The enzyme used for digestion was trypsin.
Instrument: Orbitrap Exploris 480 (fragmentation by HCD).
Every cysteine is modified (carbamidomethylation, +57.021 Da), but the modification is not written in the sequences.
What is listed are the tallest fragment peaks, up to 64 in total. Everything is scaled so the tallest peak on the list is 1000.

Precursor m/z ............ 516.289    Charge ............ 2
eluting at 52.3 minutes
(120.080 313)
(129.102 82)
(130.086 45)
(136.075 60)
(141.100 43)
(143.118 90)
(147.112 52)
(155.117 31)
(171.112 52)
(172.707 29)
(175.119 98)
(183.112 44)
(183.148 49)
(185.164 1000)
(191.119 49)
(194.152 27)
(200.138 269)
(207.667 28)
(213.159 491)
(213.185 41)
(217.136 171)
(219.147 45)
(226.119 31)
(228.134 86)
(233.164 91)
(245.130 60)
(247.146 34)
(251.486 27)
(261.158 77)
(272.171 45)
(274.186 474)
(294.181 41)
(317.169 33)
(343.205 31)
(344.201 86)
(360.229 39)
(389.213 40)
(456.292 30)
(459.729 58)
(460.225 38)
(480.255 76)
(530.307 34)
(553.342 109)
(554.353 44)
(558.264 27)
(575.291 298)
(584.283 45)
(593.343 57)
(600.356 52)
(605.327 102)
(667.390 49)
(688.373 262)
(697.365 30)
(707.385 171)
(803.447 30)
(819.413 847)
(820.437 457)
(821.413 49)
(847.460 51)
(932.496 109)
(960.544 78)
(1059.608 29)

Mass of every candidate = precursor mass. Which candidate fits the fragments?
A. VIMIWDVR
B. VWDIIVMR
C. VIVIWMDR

The answer is VIMIWDVR, option A. Tally of matched b and y ions: 9 for A, 2 for B and 4 for C.

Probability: 0.99
Fragment ions: 175.119 [y1]; 185.164 [a2]; 213.159 [b2]; 217.136 [internal IM-CO]; 245.130 [internal IM]; 274.186 [y2]; 344.201 [b3]; 389.213 [y3]; 558.264 [y4-NH3]; 575.291 [y4]; 688.373 [y5]; 819.413 [y6]; 932.496 [y7]